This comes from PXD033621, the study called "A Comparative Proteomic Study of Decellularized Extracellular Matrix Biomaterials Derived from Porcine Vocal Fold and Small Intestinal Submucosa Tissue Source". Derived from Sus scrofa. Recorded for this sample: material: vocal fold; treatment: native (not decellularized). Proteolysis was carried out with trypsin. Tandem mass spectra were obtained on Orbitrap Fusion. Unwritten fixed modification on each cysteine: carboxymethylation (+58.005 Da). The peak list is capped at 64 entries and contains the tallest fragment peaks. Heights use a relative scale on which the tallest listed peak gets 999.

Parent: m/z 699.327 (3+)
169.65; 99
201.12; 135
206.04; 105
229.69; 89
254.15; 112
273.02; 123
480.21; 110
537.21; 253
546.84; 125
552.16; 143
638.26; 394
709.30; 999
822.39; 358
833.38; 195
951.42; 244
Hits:
1. GTLSVMEDIAQEIATCNSR, probability 90%
Modified residues: only the fixed ones
Molecular formula: C84H142N24O34S2
Share of listed intensity explained: 74%
Cleavages seen: 6 of 18
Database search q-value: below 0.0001
Precursor neutral mass: 2094.959 Da
Order not shown by the fragments: G1-D8, I9-Q11, C16-R19
Fragment ions:
169.65; 99 ?
201.12; 135 int(LS)
206.04; 105 ?
229.69; 89 ?
254.15; 112 ?
273.02; 123 ?
480.21; 110 ?
537.21; 253 y4
546.84; 125 ?
552.16; 143 ?
638.26; 394 y5
709.30; 999 y6
822.39; 358 y7
833.38; 195 b8
951.42; 244 y8